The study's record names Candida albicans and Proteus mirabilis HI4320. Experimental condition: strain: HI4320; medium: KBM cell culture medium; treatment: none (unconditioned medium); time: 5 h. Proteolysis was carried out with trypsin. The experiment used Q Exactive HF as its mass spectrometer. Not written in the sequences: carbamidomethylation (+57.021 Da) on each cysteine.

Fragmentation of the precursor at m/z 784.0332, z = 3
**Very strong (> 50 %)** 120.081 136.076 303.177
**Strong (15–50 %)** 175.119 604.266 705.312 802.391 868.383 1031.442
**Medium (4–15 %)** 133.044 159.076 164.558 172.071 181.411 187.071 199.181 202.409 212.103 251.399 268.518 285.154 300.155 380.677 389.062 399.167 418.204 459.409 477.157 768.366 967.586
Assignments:
120.081 Imm-F
133.044 Imm-C(cam)
136.076 Imm-Y
159.076 TG internal
175.119 y1
187.071 AD internal
199.181 a2
300.155 LAD internal
303.177 y3
418.204 y4
477.157 CQGM internal
604.266 y6
705.312 y7
802.391 b7
868.383 y8
1031.442 y9
Rank 1: LLCQGMVLADAFYYTGEDGAR
Probability correct: 90%
Molecular formula: C103H156N26O33S2; Mass error: +0.3 ppm; Explained intensity: 81%; Bond coverage: 8 of 20; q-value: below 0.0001; Protein's organism: Proteus mirabilis; Order not fixed by the main ion series: L1-V7, L8-F12, G16-E17, G19-A20